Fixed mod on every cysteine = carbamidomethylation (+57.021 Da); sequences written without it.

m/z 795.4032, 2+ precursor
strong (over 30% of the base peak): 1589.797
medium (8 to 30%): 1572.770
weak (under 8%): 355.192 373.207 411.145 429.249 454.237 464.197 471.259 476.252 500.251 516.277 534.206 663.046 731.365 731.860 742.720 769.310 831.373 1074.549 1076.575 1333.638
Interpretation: KQTASPLSSSTEEPK
Probability correct: 90%
Also possible: none
Modifications: none
Monoisotopic mass: 1588.7944 Da
Bond coverage: 5 of 14
Observed mass: 1588.792 Da
Residues the ladder does not order: T3-A4, P6-E12, E13-K15
What each peak is: 355.192 y3-H2O | 373.207 y3 | 429.249 b4 | 516.277 b5 | 731.365 y14++ | 1074.549 y10 | 1333.638 y13 | 1589.797 parent

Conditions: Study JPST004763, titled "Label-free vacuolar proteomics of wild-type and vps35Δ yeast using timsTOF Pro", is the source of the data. Derived from Saccharomyces cerevisiae. Sample conditions: strain: BY4741; material: isolated vacuoles; genotype: vps35 deletion; time: stationary phase. enzyme=trypsin. Note that the instrument was timsTOF Pro.